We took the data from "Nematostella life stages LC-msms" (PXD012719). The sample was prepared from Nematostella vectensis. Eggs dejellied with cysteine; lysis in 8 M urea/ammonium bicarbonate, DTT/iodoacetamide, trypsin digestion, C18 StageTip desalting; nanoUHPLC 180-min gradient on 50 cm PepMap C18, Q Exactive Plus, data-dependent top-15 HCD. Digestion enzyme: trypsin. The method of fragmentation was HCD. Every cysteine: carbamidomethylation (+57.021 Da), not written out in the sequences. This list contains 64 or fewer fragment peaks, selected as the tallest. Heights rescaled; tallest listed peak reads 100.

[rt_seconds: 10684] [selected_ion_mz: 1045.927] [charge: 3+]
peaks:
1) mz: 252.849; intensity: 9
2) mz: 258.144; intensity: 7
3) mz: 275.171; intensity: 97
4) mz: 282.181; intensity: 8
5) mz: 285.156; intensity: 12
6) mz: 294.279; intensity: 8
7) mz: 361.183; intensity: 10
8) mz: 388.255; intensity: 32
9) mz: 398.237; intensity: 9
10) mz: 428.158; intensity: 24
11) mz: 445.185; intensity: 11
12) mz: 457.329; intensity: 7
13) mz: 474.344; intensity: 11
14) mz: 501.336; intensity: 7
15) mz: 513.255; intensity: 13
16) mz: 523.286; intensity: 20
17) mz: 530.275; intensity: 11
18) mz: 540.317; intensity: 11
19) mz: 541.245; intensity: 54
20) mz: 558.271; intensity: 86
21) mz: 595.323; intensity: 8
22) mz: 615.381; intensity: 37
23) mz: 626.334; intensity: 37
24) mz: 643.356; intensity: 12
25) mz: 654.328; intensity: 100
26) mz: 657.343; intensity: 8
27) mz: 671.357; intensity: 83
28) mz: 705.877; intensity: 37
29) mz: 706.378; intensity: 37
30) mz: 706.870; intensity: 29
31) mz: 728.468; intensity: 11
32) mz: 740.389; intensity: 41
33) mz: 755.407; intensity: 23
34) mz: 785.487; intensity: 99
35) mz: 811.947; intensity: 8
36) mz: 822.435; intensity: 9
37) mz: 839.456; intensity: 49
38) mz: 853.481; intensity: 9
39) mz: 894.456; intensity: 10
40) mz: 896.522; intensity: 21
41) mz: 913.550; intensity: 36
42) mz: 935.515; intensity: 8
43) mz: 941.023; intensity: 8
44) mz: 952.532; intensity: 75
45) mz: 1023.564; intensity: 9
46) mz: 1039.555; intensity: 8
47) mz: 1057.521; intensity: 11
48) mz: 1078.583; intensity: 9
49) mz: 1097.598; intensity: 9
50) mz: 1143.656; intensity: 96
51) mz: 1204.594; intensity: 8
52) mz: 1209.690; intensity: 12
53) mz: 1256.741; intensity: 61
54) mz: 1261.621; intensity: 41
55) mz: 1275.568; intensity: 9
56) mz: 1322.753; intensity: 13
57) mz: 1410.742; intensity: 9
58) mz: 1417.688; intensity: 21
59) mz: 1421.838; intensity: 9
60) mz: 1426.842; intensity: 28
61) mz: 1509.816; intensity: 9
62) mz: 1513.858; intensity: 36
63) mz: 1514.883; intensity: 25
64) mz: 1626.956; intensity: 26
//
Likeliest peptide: AMAGNIIPAIATTNAVISGIIVMQGLNILAGK
Posterior probability: 0.99
Modifications: none; Chemical formula: C139H243N37O40S2; Theoretical neutral mass: 3134.7559 Da; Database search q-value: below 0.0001; Protein match: SUMO-activating enzyme subunit (NEMVEDRAFT_v1g161397, A7RPW5); Location: 379-410; Organism: Nematostella vectensis; Neutral mass: 3134.759 Da; Order not fixed by the main ion series: A1-N5, P8-I10, T12-A15, G19-I20, V22-M23, A30-K32
Assignments:
  654.328 b7-NH3
  785.487 y8
  275.171 y3
  1143.656 y11
  558.271 b6
  671.357 b7
  952.532 b10
  1256.741 y12
  541.245 b6-NH3
  615.381 y6
  1513.858 y15
  913.550 y9
  388.255 y4
  1426.842 y14
  1626.956 y16
  428.158 b5-NH3
  896.522 y9-NH3
  285.156 int(GNI)
  643.356 a7
  728.468 y7
  530.275 a6
  445.185 b5
  398.237 int(GNII)
  1410.742 b15
  1023.564 b11
  1509.816 b16
  282.181 int(IPA)
  935.515 b10-NH3
  258.144 y3-NH3
  501.336 y5